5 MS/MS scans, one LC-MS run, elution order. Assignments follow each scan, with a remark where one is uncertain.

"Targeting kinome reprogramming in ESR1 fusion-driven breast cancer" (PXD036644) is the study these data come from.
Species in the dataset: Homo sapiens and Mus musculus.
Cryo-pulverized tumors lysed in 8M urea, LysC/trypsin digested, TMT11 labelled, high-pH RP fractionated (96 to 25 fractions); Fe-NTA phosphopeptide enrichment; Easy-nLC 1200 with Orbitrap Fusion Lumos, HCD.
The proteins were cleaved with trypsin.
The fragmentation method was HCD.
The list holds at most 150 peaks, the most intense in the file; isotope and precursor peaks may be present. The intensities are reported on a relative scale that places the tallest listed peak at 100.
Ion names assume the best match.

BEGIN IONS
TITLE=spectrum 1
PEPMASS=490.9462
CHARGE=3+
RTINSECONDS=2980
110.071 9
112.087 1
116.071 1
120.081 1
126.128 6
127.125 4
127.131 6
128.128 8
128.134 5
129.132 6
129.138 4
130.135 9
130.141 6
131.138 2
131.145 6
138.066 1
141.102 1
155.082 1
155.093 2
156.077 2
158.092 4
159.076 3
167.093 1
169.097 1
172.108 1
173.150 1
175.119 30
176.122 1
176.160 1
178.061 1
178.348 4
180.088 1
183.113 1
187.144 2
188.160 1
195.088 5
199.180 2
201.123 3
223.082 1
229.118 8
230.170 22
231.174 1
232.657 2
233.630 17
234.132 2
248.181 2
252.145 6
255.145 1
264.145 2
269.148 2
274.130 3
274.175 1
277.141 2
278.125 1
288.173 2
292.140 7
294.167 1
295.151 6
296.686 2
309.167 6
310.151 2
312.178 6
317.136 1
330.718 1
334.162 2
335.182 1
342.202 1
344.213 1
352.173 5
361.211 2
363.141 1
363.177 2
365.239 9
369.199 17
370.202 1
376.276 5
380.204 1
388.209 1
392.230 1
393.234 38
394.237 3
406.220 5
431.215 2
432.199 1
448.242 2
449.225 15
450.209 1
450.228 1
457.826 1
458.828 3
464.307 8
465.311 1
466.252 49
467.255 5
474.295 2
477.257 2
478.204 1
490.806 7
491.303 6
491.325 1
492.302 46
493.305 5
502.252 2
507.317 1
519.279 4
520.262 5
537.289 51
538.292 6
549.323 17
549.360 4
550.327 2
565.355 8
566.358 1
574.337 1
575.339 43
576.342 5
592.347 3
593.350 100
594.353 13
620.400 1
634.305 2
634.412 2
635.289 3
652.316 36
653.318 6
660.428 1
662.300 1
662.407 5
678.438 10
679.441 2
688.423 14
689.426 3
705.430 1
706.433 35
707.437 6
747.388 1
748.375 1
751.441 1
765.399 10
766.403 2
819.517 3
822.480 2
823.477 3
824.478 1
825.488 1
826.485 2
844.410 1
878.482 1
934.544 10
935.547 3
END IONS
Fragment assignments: 593.35 = b3; 537.29 = y5; 466.25 = y4; 575.34 = b3-H2O; 393.23 = b1; 652.32 = y6; 706.43 = b4; 175.12 = y1; 230.17 = intact tag; 369.20 = y3; 233.63 = y4²⁺; 449.23 = y4-NH3; 688.42 = b4-H2O; 594.35 = b3+i; 765.40 = y7; 678.44 = a4; 934.54 = b6; 130.14 = tag reporter; 365.24 = a1; 110.07 = immonium H; 464.31 = a2; 565.36 = a3; 229.12 = int. ID; 128.13 = tag reporter; 292.14 = int. PGH; 707.44 = b4+i; 538.29 = y5+i; 131.15 = tag reporter; 127.13 = tag reporter; 653.32 = y6+i; 295.15 = y2-NH3; 130.14 = tag reporter; 312.18 = y2; 129.13 = tag reporter; 126.13 = tag reporter; 576.34 = b3-H2O+i; 467.26 = y4+i; 520.26 = y5-NH3; 352.17 = y3-NH3; 195.09 = int. GH; 128.13 = tag reporter; 158.09 = y1-NH3; 127.13 = tag reporter; 129.14 = tag reporter; 635.29 = y6-NH3; 689.43 = b4-H2O+i; 819.52 = b5; 394.24 = b1+i; 201.12 = int. VT; 935.55 = b6+i; 634.31 = y6-H2O; 131.14 = tag reporter; 363.18 = int. APGH; 766.40 = y7+i; 474.30 = b2-H2O; 679.44 = a4+i; 448.24 = y4-H2O; 269.15 = y5²⁺; 234.13 = y4²⁺+i; 747.39 = y7-H2O; 141.10 = int. AP-CO; 370.20 = y3+i; 566.36 = a3+i; 167.09 = int. GH-CO; 183.11 = int. VT-H2O; 231.17 = intact tag+i; 450.23 = y4-NH3+i; 342.20 = int. IID; 465.31 = a2+i; 169.10 = int. AP; 748.38 = y7-NH3; 155.08 = int. PG; 878.48 = y8; 176.12 = y1+i; 294.17 = y2-H2O; 112.09 = immonium R-NH3
Candidates, best first:
* (tmt)-YVTIIDAPGHR 99%
Precursor error: -1.8 ppm
Explained intensity: 78%

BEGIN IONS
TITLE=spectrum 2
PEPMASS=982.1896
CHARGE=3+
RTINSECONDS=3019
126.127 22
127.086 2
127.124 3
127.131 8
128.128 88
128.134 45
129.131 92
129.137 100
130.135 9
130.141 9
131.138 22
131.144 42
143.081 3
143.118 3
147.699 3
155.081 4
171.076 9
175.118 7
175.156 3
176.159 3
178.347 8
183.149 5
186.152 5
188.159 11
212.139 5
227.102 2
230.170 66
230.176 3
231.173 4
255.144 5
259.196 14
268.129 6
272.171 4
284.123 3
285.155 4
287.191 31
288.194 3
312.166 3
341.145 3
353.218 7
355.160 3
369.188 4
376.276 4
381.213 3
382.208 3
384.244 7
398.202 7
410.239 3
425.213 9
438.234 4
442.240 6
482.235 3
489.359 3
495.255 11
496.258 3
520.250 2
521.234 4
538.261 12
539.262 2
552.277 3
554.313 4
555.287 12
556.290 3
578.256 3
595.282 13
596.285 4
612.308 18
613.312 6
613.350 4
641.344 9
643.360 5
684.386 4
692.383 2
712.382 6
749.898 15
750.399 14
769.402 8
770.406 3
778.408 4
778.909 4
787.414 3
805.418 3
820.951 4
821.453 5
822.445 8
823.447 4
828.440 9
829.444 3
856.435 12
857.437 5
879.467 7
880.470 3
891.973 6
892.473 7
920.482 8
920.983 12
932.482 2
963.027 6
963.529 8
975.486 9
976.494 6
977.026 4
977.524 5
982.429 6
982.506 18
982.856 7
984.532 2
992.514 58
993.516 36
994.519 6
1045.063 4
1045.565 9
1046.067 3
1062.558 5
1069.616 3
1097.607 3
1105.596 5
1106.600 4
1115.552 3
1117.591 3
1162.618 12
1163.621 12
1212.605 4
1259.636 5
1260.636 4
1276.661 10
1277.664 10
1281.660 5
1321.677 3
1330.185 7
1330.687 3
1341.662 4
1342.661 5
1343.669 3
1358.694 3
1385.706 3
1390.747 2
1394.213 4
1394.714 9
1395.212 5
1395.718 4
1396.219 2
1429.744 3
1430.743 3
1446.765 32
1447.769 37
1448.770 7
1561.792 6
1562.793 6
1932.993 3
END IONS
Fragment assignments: 129.14 = tag reporter; 129.13 = tag reporter; 128.13 = tag reporter; 230.17 = intact tag; 992.51 = y10; 128.13 = tag reporter; 131.14 = tag reporter; 1447.77 = y15+i; 993.52 = y10+i; 1446.77 = y15; 287.19 = b1; 131.14 = tag reporter; 126.13 = tag reporter; 612.31 = y6; 749.90 = b12²⁺; 259.20 = a1; 750.40 = b12²⁺+i; 595.28 = y6-NH3; 538.26 = y5-NH3; 1162.62 = y12; 555.29 = y5; 856.44 = b8; 1163.62 = y12+i; 920.98 = b16²⁺+i; 1276.66 = y13; 1277.66 = y13+i; 1045.57 = y19²⁺+i; 130.14 = tag reporter; 130.14 = tag reporter; 425.21 = y4-NH3; 975.49 = y10-NH3; 641.34 = b5; 828.44 = a8; 171.08 = int. P(ox)G; 769.40 = b7; 822.45 = y8; 127.13 = tag reporter; 920.48 = b16²⁺; 1448.77 = y15+2i; 175.12 = y1; 892.47 = b15²⁺+i; 398.20 = int. NGLP(ox); 879.47 = y9; 384.24 = b2; 613.31 = y6+i; 442.24 = y4; 268.13 = int. PP(ox)G; 1562.79 = y16+i; 891.97 = b15²⁺; 976.49 = y10-NH3+i; 712.38 = b6; 1561.79 = y16; 994.52 = y10+2i; 977.52 = b17²⁺+i; 1259.64 = y13-NH3; 643.36 = int. P(ox)GK(tmt)D; 857.44 = b8+i; 1105.60 = y11; 255.14 = y2-NH3; 778.91 = b13²⁺+i; 778.41 = b13²⁺; 613.35 = a5; 977.03 = b17²⁺; 684.39 = a6; 231.17 = intact tag+i; 1260.64 = y13-NH3+i; 596.29 = y6-NH3+i; 272.17 = y2; 1045.06 = y19²⁺; 823.45 = y8+i; 1106.60 = y11+i; 554.31 = b4; 285.16 = int. GLN; 155.08 = int. GP; 438.23 = int. P(ox)GPIG; 312.17 = y3-NH3; 284.12 = int. GP(ox)P(ox); 556.29 = y5+i; 143.08 = int. P(ox)G-CO; 127.12 = tag reporter; 355.16 = int. PP(ox)GS; 1429.74 = y15-NH3; 829.44 = a8+i; 805.42 = y8-NH3; 1430.74 = y15-NH3+i; 770.41 = b7+i; 381.21 = int. LP(ox)GP; 880.47 = y9+i; 1046.07 = y19²⁺+2i; 288.19 = b1+i; 341.15 = int. GP(ox)P(ox)G; 227.10 = int. P(ox)P(ox); 539.26 = y5-NH3+i; 692.38 = b11²⁺; 127.09 = int. GP-CO
Candidates, best first:
* (tmt)-GPP(ox)GSAGSP(ox)GK(tmt)DGLNGLP(ox)GPIGP(ox)P(ox)GPR 75%

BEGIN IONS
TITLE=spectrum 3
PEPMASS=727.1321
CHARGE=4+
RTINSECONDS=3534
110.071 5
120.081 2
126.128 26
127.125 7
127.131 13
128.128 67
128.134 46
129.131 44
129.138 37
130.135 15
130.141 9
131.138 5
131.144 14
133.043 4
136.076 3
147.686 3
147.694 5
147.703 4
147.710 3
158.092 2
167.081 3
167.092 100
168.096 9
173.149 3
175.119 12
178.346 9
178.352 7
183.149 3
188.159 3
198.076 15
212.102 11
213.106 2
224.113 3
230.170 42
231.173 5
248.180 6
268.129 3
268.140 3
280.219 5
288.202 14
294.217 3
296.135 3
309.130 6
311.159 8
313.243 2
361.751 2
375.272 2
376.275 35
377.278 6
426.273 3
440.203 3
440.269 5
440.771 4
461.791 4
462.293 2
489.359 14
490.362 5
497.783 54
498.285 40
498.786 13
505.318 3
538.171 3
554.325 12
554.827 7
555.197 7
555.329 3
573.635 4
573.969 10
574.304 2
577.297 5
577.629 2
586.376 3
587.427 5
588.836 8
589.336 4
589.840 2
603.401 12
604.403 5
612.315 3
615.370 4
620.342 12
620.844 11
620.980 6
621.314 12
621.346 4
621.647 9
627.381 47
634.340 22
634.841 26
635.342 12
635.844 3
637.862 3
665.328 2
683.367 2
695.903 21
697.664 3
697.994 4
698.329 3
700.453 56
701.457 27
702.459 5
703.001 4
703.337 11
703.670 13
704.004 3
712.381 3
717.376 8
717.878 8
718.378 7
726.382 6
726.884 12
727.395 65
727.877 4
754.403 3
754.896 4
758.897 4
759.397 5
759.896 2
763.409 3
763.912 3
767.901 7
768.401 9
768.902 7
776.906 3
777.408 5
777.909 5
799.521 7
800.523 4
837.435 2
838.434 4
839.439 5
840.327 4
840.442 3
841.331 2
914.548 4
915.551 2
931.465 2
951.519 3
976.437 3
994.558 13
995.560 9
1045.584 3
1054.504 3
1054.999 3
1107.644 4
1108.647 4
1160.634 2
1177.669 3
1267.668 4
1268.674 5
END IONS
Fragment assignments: 128.13 = tag reporter; 700.45 = y4; 497.78 = b4²⁺; 128.13 = tag reporter; 129.13 = tag reporter; 230.17 = intact tag; 498.29 = b4²⁺+i; 129.14 = tag reporter; 376.28 = y1; 701.46 = y4+i; 126.13 = tag reporter; 634.84 = b6²⁺+i; 634.34 = b6²⁺; 130.14 = tag reporter; 489.36 = y2; 131.14 = tag reporter; 994.56 = b4; 127.13 = tag reporter; 498.79 = b4²⁺+2i; 621.31 = b11³⁺+i; 603.40 = y3; 554.33 = b5²⁺; 635.34 = b6²⁺+2i; 621.65 = b11³⁺+2i; 130.14 = tag reporter; 768.40 = b9-H2O²⁺+i; 995.56 = b4+i; 717.38 = b8-H2O²⁺; 717.88 = b8-H2O²⁺+i; 554.83 = b5²⁺+i; 767.90 = b9-H2O²⁺; 127.13 = tag reporter; 799.52 = y5; 555.20 = int. H(cam)NMD; 718.38 = b8-H2O²⁺+2i; 768.90 = b9-H2O²⁺+2i; 377.28 = y1+i; 620.98 = b11³⁺; 1268.67 = b6+i; 702.46 = y4+2i; 490.36 = y2+i; 604.40 = y3+i; 131.14 = tag reporter; 110.07 = immonium H; 777.41 = b9²⁺+i; 587.43 = b1; 231.17 = intact tag+i; 777.91 = b9²⁺+2i; 440.27 = b3²⁺; 703.00 = b13³⁺; 1267.67 = b6; 1108.65 = b5+i; 133.04 = immonium C(cam); 914.55 = y6; 800.52 = y5+i; 440.77 = b3²⁺+i; 1107.64 = b5; 776.91 = b9²⁺; 294.22 = b1²⁺; 555.33 = b5²⁺+2i; 586.38 = y3-NH3; 1045.58 = y7; 635.84 = b6²⁺+3i; 136.08 = immonium Y; 915.55 = y6+i
Candidates, best first:
* (tmt)-K(tmt)YEDIC(cam)PSTH(cam)NMDVPNIK(tmt) 70%

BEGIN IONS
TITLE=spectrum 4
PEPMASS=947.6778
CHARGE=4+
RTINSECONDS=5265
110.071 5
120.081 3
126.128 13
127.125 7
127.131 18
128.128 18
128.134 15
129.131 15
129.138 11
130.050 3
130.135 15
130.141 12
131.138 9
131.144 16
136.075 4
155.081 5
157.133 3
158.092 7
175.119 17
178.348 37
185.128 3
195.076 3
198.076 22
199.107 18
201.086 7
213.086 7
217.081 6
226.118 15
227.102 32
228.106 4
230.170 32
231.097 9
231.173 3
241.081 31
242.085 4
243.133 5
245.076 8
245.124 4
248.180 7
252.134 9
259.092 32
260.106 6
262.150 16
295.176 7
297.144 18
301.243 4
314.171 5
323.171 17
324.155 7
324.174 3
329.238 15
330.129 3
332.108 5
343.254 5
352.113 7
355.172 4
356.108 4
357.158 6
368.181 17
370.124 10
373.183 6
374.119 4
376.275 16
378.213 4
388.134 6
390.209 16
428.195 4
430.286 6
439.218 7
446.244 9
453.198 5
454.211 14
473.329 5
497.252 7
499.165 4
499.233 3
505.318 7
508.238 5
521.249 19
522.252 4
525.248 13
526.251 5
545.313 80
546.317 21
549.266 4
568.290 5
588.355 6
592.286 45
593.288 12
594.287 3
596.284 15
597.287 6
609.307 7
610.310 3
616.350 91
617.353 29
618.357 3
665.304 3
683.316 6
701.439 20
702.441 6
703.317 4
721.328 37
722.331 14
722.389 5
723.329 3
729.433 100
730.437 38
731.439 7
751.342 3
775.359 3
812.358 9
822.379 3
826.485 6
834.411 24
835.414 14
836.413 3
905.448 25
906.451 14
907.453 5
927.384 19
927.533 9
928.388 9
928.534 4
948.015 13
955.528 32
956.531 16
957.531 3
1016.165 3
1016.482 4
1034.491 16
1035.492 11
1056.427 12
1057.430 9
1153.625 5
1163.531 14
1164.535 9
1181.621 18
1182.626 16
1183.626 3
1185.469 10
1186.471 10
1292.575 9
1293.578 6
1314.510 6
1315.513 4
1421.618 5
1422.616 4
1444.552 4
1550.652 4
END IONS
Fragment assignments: 729.43 = b5; 616.35 = b4; 545.31 = b3; 592.29 = y5; 730.44 = b5+i; 721.33 = y6; 259.09 = int. EE; 955.53 = b7; 227.10 = int. PE; 230.17 = intact tag; 241.08 = int. EE-H2O; 617.35 = b4+i; 905.45 = y8; 834.41 = y7; 546.32 = b3+i; 701.44 = a5; 521.25 = y4; 1181.62 = b9; 199.11 = int. PE-CO; 127.13 = tag reporter; 128.13 = tag reporter; 323.17 = int. PPGA; 175.12 = y1; 1034.49 = y9; 1182.63 = b9+i; 390.21 = y3; 956.53 = b7+i; 262.15 = y2; 131.14 = tag reporter; 128.13 = tag reporter; 129.13 = tag reporter; 329.24 = b1; 226.12 = int. PGA; 130.14 = tag reporter; 906.45 = y8+i; 722.33 = y6+i; 454.21 = int. PPGAM; 1163.53 = y10; 835.41 = y7+i; 126.13 = tag reporter; 525.25 = int. PPGAMA; 130.14 = tag reporter; 593.29 = y5+i; 129.14 = tag reporter; 1035.49 = y9+i; 370.12 = int. EEE-H2O; 1164.54 = y10+i; 927.53 = a7; 131.14 = tag reporter; 252.13 = int. PPG; 1292.58 = y11; 231.10 = int. EE-CO; 245.08 = int. ED; 324.16 = int. PEP; 201.09 = int. EA; 158.09 = y1-NH3; 731.44 = b5+2i; 127.13 = tag reporter; 217.08 = int. TD; 357.16 = int. PGAM; 260.11 = int. MQ; 1293.58 = y11+i; 388.13 = int. EEE; 702.44 = a5+i; 588.36 = a4; 430.29 = b2; 373.18 = y3-NH3; 826.49 = b6; 332.11 = int. SED; 243.13 = int. LE; 526.25 = int. PPGAMA+i; 155.08 = int. PG; 1153.63 = a9; 453.20 = int. PEPE; 314.17 = int. EAL; 907.45 = y8+2i; 1421.62 = y12; 522.25 = y4+i; 301.24 = a1; 245.12 = y2-NH3; 1422.62 = y12+i; 242.09 = int. EE-H2O+i; 428.20 = int. PGAMA; 374.12 = int. EDE; 928.53 = a7+i; 703.32 = y6-H2O; 1550.65 = y13; 549.27 = int. PEPPGA; 228.11 = int. PE+i; 356.11 = int. EDE-H2O; 1016.48 = y9-H2O; 618.36 = b4+2i; 723.33 = y6+2i; 836.41 = y7+2i; 594.29 = y5+2i; 185.13 = int. AL; 324.17 = int. PPGA+i; 330.13 = int. EEA; 231.17 = intact tag+i; 157.13 = int. AL-CO; 957.53 = b7+2i; 499.23 = int. PGAMAA; 1183.63 = b9+2i
Candidates, best first:
* (tmt)-VTDALPEPEPPGAMAASEDEEEEEEALEAMQSR via the M+1 peak 99%
Explained intensity: 79%
Protein match: Charged multivesicular body protein 3 (CHMP3, Q9Y3E7)

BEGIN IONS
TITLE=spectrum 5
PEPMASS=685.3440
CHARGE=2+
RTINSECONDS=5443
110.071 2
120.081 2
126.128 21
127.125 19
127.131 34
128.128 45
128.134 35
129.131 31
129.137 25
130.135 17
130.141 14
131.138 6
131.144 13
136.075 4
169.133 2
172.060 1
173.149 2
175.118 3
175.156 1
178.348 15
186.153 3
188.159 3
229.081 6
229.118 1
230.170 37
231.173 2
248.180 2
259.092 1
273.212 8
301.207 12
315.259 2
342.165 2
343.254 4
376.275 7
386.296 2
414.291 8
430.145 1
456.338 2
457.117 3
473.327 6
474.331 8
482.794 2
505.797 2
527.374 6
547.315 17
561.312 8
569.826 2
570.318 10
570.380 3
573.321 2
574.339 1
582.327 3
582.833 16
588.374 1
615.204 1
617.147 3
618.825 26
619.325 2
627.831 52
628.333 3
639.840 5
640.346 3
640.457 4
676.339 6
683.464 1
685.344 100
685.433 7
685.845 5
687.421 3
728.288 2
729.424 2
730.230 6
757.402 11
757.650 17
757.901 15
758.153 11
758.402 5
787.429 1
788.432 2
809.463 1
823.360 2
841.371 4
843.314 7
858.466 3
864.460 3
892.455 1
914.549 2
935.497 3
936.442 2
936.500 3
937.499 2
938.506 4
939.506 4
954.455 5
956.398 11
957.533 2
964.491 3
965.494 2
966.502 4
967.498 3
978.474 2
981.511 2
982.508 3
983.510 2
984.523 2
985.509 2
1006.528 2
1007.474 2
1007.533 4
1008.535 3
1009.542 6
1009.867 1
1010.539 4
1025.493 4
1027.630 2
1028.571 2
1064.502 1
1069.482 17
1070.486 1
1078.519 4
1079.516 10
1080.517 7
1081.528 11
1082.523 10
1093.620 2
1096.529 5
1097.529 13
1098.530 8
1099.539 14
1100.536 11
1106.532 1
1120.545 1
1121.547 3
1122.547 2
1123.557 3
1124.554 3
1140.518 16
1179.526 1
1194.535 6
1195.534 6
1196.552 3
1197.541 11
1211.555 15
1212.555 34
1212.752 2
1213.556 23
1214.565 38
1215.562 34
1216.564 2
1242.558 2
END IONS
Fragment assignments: 685.34 = p²⁺; 128.13 = tag reporter; 230.17 = intact tag; 128.13 = tag reporter; 127.13 = tag reporter; 129.13 = tag reporter; 129.14 = tag reporter; 126.13 = tag reporter; 127.13 = tag reporter; 1069.48 = y9; 130.14 = tag reporter; 130.14 = tag reporter; 131.14 = tag reporter; 301.21 = b1; 956.40 = y8; 273.21 = a1; 414.29 = b2; 843.31 = y7; 527.37 = b3; 131.14 = tag reporter; 676.34 = p-H2O²⁺; 730.23 = y6; 685.85 = p²⁺+i; 640.46 = b4; 617.15 = y5; 457.12 = y4; 386.30 = a2; 231.17 = intact tag+i; 1070.49 = y9+i
Candidates, best first:
* (tmt)-ALLLLC(cam)GEDD with a sodium ion in place of a proton (+21.982 Da); the site is not settled 40%